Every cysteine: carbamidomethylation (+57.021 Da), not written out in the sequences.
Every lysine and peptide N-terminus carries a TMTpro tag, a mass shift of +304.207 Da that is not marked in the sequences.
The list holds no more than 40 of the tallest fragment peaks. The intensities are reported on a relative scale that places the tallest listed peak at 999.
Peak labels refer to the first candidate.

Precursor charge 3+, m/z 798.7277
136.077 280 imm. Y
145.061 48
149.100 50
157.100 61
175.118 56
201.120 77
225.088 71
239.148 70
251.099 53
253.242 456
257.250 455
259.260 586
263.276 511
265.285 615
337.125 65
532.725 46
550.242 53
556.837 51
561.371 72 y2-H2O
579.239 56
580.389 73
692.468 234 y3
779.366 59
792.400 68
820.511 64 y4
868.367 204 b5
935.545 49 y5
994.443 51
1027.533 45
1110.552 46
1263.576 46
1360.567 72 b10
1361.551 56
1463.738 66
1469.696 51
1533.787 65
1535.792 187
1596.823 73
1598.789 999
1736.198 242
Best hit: DMDSDYSGQGVDQLQK
Estimated confidence: 90%
Modified residues: only the fixed ones | Chemical formula: C88[13C]14H162N22[15N]4O37S | Calculated monoisotopic mass: 2393.1666 Da | Mass error: -2.2 ppm | Cleavages seen: 5 of 15 | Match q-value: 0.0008 | Neutral mass: 2393.161 Da | Order taken from the database: D1-D5, Y6-G10, L14-K16

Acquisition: Organism of origin: Cricetulus griseus. Recorded for this sample: run type: fraction series; strain: CHO-K1 GS; material: cells; extract: tryptic peptides, high pH reversed-phase fraction; fraction: fraction 1. Digested with trypsin. Tandem mass spectra were obtained on timsTOF Pro.